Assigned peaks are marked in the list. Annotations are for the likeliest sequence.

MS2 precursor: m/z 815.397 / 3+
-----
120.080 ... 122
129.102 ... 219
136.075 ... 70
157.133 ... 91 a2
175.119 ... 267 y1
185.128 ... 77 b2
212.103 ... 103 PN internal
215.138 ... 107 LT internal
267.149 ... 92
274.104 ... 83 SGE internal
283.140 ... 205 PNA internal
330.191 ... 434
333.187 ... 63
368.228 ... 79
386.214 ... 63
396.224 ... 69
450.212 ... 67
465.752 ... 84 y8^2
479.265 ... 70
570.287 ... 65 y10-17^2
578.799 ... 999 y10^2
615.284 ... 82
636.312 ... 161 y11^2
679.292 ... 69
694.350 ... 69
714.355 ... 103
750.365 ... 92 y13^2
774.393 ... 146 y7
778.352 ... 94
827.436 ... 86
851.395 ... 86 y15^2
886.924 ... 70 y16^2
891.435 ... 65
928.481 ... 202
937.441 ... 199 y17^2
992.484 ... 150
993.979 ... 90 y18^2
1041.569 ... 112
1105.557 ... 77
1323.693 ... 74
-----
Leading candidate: LASGELTASDIDDPERPNASMVR
Confidence: very strong, 99%
Other contenders: n/a
Mods: none | Molecular formula: C100H166N30O39S | Matched intensity: 54% | Bonds covered: 11 of 22 | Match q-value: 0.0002 | Species: Mycobacterium tuberculosis | Precursor neutral mass: 2443.169 Da | Stretches of unproven order: L1-A2, S3-E5, S9-D10, I11-D12, P14-E15, P17-V22

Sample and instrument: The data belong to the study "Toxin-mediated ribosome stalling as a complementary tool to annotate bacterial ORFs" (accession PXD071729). The sample was sourced from Mycobacterium tuberculosis H37Rv. Digest: trypsin. The measurements were made on Orbitrap Eclipse.